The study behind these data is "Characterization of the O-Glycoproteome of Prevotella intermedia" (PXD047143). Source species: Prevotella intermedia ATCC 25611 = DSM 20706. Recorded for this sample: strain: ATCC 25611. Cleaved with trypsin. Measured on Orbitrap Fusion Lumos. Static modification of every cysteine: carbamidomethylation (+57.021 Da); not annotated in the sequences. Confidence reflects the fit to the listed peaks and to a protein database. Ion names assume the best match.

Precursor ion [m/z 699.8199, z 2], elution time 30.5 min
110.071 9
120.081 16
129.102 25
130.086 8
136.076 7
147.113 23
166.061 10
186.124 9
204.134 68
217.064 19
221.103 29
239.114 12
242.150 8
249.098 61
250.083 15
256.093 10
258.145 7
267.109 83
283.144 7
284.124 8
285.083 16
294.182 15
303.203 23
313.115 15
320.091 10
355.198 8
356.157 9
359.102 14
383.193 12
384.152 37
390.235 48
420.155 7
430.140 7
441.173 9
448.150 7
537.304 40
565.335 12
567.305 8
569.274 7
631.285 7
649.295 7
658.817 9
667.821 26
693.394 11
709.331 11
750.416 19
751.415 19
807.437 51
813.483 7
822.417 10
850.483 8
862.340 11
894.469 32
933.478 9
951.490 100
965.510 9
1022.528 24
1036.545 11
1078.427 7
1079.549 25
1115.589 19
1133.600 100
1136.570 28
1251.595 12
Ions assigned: y1 = 147.113, y2 = 204.134, y3 = 303.203, y4 = 390.235, y5 = 537.304, y7 = 693.394, y8 = 750.416, y9 = 807.437, y10 = 894.469, y11 = 951.490, y12 = 1022.528, y13 = 1079.549, y14 = 1136.570, y15 = 1251.595, b3 = 320.091, b5 = 448.150, b11 = 862.340, y1-H2O = 129.102, y1-NH3 = 130.086, y2-H2O = 186.124, y11-H2O = 933.478, b3-CH4SO = 256.093, b4-CH4SO = 313.115, b4-H2O = 359.102, b5-CH4SO = 384.152, b5-H2O = 430.140, b6-CH4SO = 441.173, b13-H2O = 1078.427, a5 = 420.155, p-CH4SO 2+ = 667.821, immonium F = 120.081
Candidates, best first:
- M[Oxidation]N[Deamidated]GGAGSGGGVFSVGK [secure, 99%]
Mods: oxidation on M1 and deamidation on N2
Matched intensity: 56%
Backbone bonds with an ion: 14 of 15
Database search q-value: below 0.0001
From protein: ATP-dependent zinc metalloprotease FtsH (ftsH, A0A2G9IGA4)
Protein positions: 161-176
Residues the ladder does not order: G10-V11